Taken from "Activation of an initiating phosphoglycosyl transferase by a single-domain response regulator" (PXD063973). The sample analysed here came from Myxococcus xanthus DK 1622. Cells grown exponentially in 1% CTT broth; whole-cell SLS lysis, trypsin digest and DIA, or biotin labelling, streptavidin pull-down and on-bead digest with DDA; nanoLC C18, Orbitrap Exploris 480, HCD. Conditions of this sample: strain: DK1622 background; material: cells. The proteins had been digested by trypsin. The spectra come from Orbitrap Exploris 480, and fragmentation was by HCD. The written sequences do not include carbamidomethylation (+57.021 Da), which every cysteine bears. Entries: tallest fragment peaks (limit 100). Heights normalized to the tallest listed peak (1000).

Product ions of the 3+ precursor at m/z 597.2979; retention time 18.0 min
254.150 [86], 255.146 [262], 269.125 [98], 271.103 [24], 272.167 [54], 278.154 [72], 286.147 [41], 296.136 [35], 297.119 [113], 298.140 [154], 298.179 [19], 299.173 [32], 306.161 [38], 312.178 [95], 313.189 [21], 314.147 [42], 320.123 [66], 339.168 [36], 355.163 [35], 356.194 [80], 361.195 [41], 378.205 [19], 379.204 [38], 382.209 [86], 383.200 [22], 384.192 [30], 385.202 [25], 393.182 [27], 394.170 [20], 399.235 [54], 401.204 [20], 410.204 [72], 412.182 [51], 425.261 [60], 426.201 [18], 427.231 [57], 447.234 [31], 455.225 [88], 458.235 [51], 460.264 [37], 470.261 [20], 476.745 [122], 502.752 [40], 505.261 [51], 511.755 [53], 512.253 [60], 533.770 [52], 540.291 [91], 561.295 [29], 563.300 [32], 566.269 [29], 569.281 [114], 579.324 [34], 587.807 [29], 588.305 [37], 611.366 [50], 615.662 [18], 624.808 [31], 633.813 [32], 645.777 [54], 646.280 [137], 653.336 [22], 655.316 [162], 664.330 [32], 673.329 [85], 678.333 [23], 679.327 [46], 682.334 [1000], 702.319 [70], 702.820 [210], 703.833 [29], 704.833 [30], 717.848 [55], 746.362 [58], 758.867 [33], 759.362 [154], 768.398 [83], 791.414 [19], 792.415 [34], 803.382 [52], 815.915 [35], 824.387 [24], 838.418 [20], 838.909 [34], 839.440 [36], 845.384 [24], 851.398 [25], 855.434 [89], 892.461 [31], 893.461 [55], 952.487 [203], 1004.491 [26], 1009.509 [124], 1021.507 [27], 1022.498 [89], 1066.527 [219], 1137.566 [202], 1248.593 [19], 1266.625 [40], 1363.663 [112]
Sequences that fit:
- LANGAPEAGGPSLDDIHR [confident, 99%]
Modifications: none; Share of listed intensity explained: 57%; Bond coverage: 16 of 17; From protein: Pyridine nucleotide-disulphide oxidoreductase (MXAN_3962, Q1D5D1); Protein positions: 214-231; Neutral mass: 1788.872 Da; Stretches of unproven order: H17-R18
Assigned peaks: 682.334 y13^2+, 1066.527 y10, 952.487 y8, 1137.566 y11, 655.316 y5, 298.140 int APE, 1009.509 y9, 476.745 y8^2+, 569.281 y11^2+, 1363.663 y13, 312.178 y2, 540.291 y4, 1022.498 b12, 855.434 y7, 673.329 y13-18^2+, 768.398 y6, 356.194 b4, 410.204 b5-17, 425.261 y3, 746.362 y15^2+, 427.231 b5, 717.848 y14^2+, 399.235 a5, 533.770 y10^2+, 803.382 y16^2+, 505.261 y9^2+, 412.182 int PEAGG, 314.147 int ANGA, 1266.625 y12, 339.168 b4-17, 355.163 int GAPE, 838.909 y17^2+, 633.813 y12^2+, 299.173 b3, 624.808 y12-18^2+, 1004.491 b12-18, 653.336 b7, 838.418 b10, 298.179 int PSL, 1248.593 y12-18